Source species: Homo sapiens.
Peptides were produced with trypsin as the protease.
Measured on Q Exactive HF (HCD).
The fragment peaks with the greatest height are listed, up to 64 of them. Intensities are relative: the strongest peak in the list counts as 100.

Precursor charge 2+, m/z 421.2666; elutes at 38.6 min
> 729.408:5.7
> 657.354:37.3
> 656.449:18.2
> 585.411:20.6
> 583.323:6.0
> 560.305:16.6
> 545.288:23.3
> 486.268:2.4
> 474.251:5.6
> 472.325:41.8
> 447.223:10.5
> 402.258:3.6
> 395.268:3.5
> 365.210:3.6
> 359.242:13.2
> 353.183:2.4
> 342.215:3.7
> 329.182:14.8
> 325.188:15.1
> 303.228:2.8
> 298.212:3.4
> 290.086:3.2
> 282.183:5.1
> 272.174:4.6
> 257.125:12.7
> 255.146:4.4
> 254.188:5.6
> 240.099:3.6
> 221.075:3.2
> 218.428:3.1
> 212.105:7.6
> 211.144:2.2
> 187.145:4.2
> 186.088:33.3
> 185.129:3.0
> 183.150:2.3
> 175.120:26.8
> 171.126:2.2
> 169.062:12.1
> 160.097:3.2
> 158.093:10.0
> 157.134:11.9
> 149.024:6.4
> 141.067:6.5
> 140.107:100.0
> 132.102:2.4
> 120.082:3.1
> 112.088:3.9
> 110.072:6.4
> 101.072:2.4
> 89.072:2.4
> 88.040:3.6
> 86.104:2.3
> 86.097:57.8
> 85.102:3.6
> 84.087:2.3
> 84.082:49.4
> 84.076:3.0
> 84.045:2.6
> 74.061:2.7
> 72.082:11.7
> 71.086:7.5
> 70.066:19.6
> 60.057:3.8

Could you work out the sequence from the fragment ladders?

The precursor appears at m/z 421.2666 with charge 2+; its neutral mass is 840.519 Da.

y ladder from the C-terminus, baseline water + proton = 19.018:
y1 175.120: +156.102 = R
y? 359.242: +184.122 = possibly A + L/I (order not shown)
y? 472.325: +113.083 = L/I
y? 585.411: +113.086 = L/I
y? 656.449: +71.038 = A
MH+ - last y ion: 185.08 = possibly A + N, or G + Q (order not shown)

b ladder as read from the N-terminus, with a proton (1.007) as the base:
b2 186.088: +185.081 = possibly A + N, or G + Q (order not shown)
b3 257.125: +71.037 = A

Partial sequence: [gap 185.081]ALL[gap 184.122]R. Read L as L or I.

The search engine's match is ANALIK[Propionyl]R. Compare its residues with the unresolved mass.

The gap of 185.081 is AN, calculated 185.080.
The gap of 184.122 is K[Propionyl], calculated 184.121.
Peptide mass: 840.518 Da (calculated).

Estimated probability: 90%
Annotated peaks: immonium L/I 86.097, immonium R-NH3 112.088, a2 158.093, b2-NH3 169.062, y1 175.120, b2 186.088, b3-NH3 240.099, b3 257.125, ALI internal 298.212, y2-NH3 342.215, b4-NH3 353.183, y2 359.242, y3 472.325, y4 585.411, y5 656.449